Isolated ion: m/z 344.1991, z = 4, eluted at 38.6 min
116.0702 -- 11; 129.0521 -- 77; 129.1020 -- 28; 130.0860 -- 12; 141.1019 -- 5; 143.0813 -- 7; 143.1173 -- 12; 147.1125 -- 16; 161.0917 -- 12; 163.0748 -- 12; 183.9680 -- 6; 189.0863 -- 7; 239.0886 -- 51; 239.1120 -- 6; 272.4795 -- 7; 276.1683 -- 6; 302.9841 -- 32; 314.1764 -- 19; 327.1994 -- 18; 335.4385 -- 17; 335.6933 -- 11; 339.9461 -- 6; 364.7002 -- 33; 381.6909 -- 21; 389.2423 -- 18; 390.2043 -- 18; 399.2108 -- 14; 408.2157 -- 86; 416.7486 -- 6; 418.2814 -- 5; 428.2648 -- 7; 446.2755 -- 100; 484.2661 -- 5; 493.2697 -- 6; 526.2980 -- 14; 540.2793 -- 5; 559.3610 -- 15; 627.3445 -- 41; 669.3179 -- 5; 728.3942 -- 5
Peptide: KFLGLSTTHLEK
Confidence: very high, 99%
Modifications: none
Error: -3.0 ppm
Cleavages seen: 8 of 11
From protein: Toll-like receptor 1 (TLR1, Q15399)
Protein positions: 142-153
Taxon: Homo sapiens
Order not shown by the fragments: K1-F2, L3-G4, L10-E11
Assignments:
y1-H2O	129.1020
y1-NH3	130.0860
y1	147.1125
int. ST-CO	161.0917
int. ST	189.0863
int. TH	239.1120
y7+++	272.4795
b2	276.1683
y5++	314.1764
prec-NH3++++	339.9461
y6++	364.7002
y3	389.2423
y7-H2O++	399.2108
y7++	408.2157
a4	418.2814
b4-H2O	428.2648
b4	446.2755
b9-H2O++	484.2661
y4	526.2980
b5	559.3610
y5	627.3445
y6	728.3942

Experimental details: Sample source (organism): Homo sapiens. These are HCD spectra.